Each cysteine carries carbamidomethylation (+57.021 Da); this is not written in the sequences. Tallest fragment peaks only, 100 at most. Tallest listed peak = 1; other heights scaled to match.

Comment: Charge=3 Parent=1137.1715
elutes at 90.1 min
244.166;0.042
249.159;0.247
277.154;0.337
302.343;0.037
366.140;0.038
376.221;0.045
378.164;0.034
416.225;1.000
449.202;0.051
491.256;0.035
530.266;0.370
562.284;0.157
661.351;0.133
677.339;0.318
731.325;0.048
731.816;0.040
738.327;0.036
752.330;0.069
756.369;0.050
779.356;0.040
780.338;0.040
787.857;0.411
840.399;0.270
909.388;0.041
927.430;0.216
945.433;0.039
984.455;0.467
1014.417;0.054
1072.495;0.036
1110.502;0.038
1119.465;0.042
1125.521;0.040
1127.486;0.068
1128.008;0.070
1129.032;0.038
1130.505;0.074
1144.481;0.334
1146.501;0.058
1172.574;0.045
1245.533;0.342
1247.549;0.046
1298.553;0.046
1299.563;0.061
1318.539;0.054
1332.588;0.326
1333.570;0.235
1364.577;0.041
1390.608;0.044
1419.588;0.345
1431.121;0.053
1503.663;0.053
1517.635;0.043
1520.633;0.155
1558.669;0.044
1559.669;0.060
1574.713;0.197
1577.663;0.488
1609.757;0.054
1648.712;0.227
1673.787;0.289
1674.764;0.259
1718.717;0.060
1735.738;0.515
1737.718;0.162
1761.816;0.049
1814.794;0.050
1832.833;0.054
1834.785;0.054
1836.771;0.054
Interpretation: no confident match

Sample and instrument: Proteins were subjected to digestion with trypsin.